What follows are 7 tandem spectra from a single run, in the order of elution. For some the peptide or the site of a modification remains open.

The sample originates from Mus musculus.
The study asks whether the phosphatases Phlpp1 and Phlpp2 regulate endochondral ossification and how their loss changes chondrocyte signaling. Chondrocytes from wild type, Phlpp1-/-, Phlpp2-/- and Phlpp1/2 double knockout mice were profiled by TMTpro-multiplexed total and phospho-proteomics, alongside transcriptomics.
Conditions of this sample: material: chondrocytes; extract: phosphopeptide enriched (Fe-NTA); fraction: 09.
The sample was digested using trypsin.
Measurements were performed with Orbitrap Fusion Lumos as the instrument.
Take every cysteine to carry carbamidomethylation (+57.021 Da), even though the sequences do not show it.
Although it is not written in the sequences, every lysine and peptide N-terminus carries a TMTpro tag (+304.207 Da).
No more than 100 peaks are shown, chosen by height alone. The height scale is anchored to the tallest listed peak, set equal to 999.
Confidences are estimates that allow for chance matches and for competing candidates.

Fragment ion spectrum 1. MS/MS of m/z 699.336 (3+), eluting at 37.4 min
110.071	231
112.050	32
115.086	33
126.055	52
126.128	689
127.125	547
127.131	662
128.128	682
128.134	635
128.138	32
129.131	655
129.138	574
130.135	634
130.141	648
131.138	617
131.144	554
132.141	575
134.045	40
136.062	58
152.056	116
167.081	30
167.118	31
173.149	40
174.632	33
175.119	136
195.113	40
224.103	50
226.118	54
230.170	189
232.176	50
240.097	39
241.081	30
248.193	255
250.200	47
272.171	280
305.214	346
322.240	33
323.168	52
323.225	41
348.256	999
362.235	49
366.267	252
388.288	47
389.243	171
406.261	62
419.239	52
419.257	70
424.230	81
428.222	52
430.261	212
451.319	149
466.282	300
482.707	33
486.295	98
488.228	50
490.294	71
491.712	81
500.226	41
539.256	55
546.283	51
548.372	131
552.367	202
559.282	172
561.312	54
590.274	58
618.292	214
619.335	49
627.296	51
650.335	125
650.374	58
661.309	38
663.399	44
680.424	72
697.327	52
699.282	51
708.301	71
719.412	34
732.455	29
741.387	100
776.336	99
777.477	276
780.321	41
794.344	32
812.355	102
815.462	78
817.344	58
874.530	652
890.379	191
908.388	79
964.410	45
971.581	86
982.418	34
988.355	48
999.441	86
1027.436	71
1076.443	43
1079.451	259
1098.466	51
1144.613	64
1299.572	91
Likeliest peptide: GS[Phospho]DDDNHPPPQTK (prob. 99%)
Bond coverage: 8 of 12
Ion assignments: 110.07: imm. H | 126.13: reporter | 127.13: reporter | 127.13: reporter | 128.13: reporter | 128.13: reporter | 128.14: reporter | 129.13: reporter | 129.14: reporter | 130.14: reporter | 130.14: reporter | 131.14: reporter | 131.14: reporter | 132.14: reporter | 305.21: tag ion | 323.17: internal-PPQ | 362.24: b1 | 389.24: y4^2 | 451.32: y1 | 486.30: y6^2 | 546.28: b3-H3PO4 | 552.37: y2 | 661.31: b4-H3PO4 | 663.40: y3-NH3 | 680.42: y3 | 776.34: b5-H3PO4 | 777.48: y4 | 874.53: y5 | 890.38: b6-H3PO4 | 971.58: y6 | 988.36: b6 | 1027.44: b7-H3PO4

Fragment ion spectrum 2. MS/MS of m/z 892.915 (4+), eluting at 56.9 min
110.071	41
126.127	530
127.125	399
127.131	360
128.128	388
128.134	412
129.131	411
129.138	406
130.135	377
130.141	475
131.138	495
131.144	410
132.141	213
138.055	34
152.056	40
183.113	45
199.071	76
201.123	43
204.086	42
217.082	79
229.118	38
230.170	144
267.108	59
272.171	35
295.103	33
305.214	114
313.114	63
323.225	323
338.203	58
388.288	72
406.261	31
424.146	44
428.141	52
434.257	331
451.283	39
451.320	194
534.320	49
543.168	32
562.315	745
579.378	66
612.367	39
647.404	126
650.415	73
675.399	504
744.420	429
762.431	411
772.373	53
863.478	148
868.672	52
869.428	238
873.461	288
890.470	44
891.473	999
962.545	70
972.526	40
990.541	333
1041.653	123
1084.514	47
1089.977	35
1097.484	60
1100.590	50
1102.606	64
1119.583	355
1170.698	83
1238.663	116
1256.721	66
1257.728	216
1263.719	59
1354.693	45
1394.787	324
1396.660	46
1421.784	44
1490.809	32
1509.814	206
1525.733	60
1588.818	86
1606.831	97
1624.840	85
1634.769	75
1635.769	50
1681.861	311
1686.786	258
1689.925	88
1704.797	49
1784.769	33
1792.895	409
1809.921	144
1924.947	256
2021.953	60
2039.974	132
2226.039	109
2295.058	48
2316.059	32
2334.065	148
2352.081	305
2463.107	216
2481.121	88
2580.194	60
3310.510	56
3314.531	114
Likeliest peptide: no peptide assigned

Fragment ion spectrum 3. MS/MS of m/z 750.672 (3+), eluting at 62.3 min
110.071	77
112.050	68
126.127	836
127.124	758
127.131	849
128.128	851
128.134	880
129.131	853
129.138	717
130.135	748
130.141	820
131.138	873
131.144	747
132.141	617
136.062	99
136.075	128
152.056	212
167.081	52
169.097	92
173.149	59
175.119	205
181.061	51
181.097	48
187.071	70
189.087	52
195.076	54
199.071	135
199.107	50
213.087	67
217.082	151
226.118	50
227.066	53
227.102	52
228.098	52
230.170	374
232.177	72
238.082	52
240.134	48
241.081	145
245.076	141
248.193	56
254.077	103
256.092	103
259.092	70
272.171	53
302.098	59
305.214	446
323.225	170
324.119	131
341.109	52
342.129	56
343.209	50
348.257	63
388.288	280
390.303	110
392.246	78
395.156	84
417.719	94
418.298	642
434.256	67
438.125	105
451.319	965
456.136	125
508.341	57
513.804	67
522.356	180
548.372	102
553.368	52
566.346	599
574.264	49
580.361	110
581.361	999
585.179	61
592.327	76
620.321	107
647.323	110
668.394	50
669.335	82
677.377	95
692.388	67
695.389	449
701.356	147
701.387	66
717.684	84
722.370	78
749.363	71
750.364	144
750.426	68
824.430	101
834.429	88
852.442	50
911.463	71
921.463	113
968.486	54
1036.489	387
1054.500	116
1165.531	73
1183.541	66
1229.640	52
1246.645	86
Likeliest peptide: IYSS[Phospho]DSDEGSEEDK picked at isotope +1 (prob. 75%); IYSSDS[Phospho]DEGSEEDK picked at isotope +1 (prob. 20%)
These differ only in where the modification sits.
Ion assignments (top candidate): 126.13: reporter | 127.12: reporter | 127.13: reporter | 128.13: reporter | 128.13: reporter | 129.13: reporter | 129.14: reporter | 130.14: reporter | 130.14: reporter | 131.14: reporter | 131.14: reporter | 132.14: reporter | 136.08: imm. Y | 302.10: internal-DEG | 305.21: tag ion | 390.30: a1 | 418.30: b1 | 451.32: y1 | 553.37: a2 | 566.35: y2 | 581.36: b2 | 668.39: b3 | 677.38: y3-H2O | 695.39: y3 | 717.68: p-H3PO4^3 | 824.43: y4 | 852.44: b5-H3PO4 | 911.46: y5 | 968.49: y6 | 1054.50: b7-H3PO4 | 1183.54: b8-H3PO4

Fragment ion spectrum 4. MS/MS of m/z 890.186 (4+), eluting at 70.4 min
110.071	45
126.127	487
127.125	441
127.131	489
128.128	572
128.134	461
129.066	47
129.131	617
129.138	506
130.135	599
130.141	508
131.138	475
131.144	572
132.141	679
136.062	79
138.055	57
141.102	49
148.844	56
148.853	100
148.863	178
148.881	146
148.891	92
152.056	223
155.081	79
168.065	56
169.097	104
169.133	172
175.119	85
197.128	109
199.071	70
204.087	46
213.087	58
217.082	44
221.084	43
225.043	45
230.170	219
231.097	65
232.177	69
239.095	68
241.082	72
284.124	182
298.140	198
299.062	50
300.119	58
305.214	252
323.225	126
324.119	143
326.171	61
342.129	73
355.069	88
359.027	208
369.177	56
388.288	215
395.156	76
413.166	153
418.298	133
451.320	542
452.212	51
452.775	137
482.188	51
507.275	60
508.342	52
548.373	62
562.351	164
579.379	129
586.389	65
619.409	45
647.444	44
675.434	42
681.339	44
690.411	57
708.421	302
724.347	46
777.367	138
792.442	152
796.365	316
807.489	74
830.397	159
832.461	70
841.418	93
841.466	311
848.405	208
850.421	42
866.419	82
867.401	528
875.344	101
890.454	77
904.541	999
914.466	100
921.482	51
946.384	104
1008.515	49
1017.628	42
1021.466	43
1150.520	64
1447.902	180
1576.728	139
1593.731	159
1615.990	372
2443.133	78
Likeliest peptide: SNS[Phospho]SDAPGEESSSETEKEIPVEQK picked at isotope +1 (prob. 50%); SNSS[Phospho]DAPGEESSSETEKEIPVEQK picked at isotope +1 (prob. 35%); anything else (prob. 15%)
These differ only in where the modification sits.
Ion assignments (top candidate): 126.13: reporter | 127.13: reporter | 127.13: reporter | 128.13: reporter | 128.13: reporter | 129.13: reporter | 129.14: reporter | 130.14: reporter | 130.14: reporter | 131.14: reporter | 131.14: reporter | 132.14: reporter | 284.12: internal-DAP | 305.21: tag ion | 326.17: internal-PVE | 413.17: internal-PGEE | 451.32: y1 | 452.78: y5^2 | 562.35: y2-NH3 | 579.38: y2 | 675.43: internal-KEI | 690.41: y3-H2O | 708.42: y3 | 777.37: b5-H3PO4 | 792.44: internal-ETEK | 807.49: y4 | 848.41: b6-H3PO4 | 875.34: b5 | 904.54: y5 | 946.38: b6 | 1017.63: y6

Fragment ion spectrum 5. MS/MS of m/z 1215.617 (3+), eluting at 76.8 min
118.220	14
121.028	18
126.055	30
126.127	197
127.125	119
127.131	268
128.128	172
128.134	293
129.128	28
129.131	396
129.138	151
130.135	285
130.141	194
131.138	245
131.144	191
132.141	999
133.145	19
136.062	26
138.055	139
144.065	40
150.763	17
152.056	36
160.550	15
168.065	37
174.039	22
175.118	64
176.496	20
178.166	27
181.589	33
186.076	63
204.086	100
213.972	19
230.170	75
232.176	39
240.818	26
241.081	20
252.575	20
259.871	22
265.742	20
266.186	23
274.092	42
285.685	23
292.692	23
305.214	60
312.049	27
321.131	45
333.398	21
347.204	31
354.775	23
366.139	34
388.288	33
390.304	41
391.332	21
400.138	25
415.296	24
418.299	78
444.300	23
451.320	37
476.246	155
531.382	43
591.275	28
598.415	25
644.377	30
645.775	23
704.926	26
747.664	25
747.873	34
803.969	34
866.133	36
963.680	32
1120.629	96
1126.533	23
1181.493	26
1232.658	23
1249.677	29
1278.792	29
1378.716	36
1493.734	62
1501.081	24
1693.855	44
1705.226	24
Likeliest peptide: LLKEGEEPT[Phospho]VYSDDEEPKDETAR picked at isotope +2 (prob. 35%); LLKEGEEPTVY[Phospho]SDDEEPKDETAR picked at isotope +2 (prob. 35%); LLKEGEEPTVYS[Phospho]DDEEPKDETAR picked at isotope +2 (prob. 30%)
These differ only in where the modification sits.
Ion assignments (top candidate): 126.13: reporter | 127.13: reporter | 127.13: reporter | 128.13: reporter | 128.13: reporter | 129.13: reporter | 129.13: reporter | 129.14: reporter | 130.14: reporter | 130.14: reporter | 131.14: reporter | 131.14: reporter | 132.14: reporter | 133.15: reporter | 175.12: y1 | 305.21: tag ion | 347.20: y3 | 390.30: a1 | 418.30: b1 | 476.25: y4 | 531.38: b2 | 591.28: y5 | 963.68: b3 | 1120.63: y7 | 1232.66: y8-NH3 | 1249.68: y8 | 1278.79: b6 | 1378.72: y9 | 1493.73: y10

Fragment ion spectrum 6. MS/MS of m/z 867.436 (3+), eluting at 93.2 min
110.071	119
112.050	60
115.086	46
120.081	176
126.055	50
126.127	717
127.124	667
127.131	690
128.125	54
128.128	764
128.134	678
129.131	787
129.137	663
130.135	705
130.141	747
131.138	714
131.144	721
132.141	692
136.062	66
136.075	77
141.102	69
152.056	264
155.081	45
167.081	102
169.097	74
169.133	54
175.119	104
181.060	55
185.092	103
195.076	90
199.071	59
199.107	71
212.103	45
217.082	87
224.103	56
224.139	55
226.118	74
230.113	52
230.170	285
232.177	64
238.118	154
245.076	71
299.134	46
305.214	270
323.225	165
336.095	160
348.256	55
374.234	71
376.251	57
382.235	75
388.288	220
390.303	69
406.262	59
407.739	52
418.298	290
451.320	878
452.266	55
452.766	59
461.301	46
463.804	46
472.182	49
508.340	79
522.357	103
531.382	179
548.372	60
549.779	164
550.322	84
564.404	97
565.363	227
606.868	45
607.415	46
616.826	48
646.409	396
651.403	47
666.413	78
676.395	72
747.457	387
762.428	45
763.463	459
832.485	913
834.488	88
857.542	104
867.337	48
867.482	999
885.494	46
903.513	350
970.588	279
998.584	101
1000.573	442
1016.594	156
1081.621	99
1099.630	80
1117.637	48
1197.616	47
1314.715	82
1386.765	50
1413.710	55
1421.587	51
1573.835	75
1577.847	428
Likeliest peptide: ILDTSS[Phospho]LTQSAPAS[Phospho]PTNK picked at isotope +1 (prob. 85%); ILDTSSLTQS[Phospho]APAS[Phospho]PTNK picked at isotope +1 (prob. 5%)
These differ only in where the modification sits.
Bond coverage: 10 of 17
Ion assignments (top candidate): 126.13: reporter | 127.12: reporter | 127.13: reporter | 128.13: reporter | 128.13: reporter | 128.13: reporter | 129.13: reporter | 129.14: reporter | 130.14: reporter | 130.14: reporter | 131.14: reporter | 131.14: reporter | 132.14: reporter | 141.10: internal-AP-CO | 169.10: internal-AP | 199.07: internal-DT-H2O | 199.11: internal-PT | 212.10: internal-TQ-H2O | 217.08: internal-DT | 230.11: internal-TQ | 305.21: tag ion | 336.10: internal-PAS[Phospho] | 382.24: y4^2 | 390.30: a1 | 418.30: b1 | 451.32: y1 | 452.27: y6-H3PO4^2 | 452.77: y6-H3PO4^2 iso1 | 531.38: b2 | 549.78: y7^2 | 565.36: y2 | 646.41: b3 | 666.41: y3 | 747.46: b4 | 763.46: y4 | 832.49: y5-H3PO4 | 834.49: b5 | 903.51: b6-H3PO4 | 1000.57: y7-H3PO4 | 1016.59: b7-H3PO4 | 1117.64: b8-H3PO4 | 1197.62: b8-H2O

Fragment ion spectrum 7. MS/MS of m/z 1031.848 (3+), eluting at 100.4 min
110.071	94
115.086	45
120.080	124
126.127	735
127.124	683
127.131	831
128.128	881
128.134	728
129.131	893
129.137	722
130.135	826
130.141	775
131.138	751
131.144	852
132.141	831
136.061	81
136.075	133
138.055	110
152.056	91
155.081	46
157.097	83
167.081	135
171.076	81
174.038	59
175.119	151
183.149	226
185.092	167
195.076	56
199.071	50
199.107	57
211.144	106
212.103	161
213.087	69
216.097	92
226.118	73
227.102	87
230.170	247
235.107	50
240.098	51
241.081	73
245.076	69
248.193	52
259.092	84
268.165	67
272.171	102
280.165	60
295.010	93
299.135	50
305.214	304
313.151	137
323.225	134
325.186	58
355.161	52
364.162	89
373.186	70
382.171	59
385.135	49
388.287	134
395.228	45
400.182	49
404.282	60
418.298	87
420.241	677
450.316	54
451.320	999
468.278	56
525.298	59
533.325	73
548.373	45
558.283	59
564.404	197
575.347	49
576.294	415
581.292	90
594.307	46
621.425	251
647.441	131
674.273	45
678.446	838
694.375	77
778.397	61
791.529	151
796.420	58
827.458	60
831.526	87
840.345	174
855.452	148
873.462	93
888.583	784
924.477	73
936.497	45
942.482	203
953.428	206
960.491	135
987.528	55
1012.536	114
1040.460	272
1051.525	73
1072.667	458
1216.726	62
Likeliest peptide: N[Deamidated]S[Phospho]SPSISPNTSFASDGSPSPLGGIK (prob. 90%)
Bond coverage: 10 of 24
Ion assignments: 120.08: imm. F | 126.13: reporter | 127.12: reporter | 127.13: reporter | 128.13: reporter | 128.13: reporter | 129.13: reporter | 129.14: reporter | 130.14: reporter | 130.14: reporter | 131.14: reporter | 131.14: reporter | 132.14: reporter | 157.10: internal-SP-CO | 167.08: internal-SP-H2O | 183.15: internal-PL-CO | 185.09: internal-SP | 211.14: internal-PL | 212.10: internal-PN | 216.10: internal-NT | 235.11: internal-SF | 268.17: internal-PLG | 299.14: internal-SPN | 305.21: tag ion | 313.15: internal-PNT | 325.19: internal-PLGG | 395.23: internal-PSPL | 400.18: internal-SPNT | 420.24: b1 | 451.32: y1 | 564.40: y2 | 576.29: b3-H3PO4 | 621.43: y3 | 674.27: b3 | 678.45: y4 | 791.53: y5 | 840.35: b5-H2O | 873.46: b6-H3PO4 | 888.58: y6 | 953.43: b6-H2O | 960.49: b7-H3PO4 | 1040.46: b7-H2O | 1072.67: y8 | 1216.73: y10